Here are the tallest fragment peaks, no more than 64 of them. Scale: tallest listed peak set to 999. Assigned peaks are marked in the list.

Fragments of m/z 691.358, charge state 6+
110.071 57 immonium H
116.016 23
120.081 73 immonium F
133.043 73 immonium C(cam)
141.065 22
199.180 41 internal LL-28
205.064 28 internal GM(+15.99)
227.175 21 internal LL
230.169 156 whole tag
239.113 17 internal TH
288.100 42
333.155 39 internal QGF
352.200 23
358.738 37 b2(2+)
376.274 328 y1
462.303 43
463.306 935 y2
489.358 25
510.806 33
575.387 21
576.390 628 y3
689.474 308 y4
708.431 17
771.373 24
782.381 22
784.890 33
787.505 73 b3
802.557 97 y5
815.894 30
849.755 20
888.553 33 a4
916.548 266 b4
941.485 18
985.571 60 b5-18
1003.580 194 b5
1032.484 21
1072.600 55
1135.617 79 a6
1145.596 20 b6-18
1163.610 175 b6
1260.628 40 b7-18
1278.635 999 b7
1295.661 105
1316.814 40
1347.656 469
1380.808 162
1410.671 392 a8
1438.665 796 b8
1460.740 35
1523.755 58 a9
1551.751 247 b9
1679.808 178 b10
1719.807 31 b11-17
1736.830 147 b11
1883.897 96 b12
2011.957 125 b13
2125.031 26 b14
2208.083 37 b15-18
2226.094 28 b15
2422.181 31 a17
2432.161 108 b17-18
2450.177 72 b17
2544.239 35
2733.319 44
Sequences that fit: {"(+229.16)-K(+229.16)EAESC(+57.02)DC(+57.02)LQGFQLTHSLGGGTGSGM(+15.99)GTLLISK(+229.16)": 0.50, "(+229.16)-K(+229.16)EAESC(+57.02)DC(+57.02)LQGFQLTHSLGGGTGSGM(+15.99)GTLLLSK(+229.16)": 0.50}
I/L variants: identical fragment masses.
Observed mass: 4142.104 Da

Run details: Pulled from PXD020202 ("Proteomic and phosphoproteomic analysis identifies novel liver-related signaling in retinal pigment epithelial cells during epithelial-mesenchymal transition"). Derived from Homo sapiens. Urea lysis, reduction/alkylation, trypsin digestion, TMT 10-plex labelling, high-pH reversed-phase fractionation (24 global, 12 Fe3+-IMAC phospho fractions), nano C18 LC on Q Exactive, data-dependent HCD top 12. Sample conditions: strain: hiPSC-derived retinal pigment epithelium (from IMR-90 fibroblast iPSCs); material: cells. For digestion, trypsin was used. MS used: Q Exactive. The peak lists were processed by MaxQuant, which moves fragments of known charge to their 1+ m/z.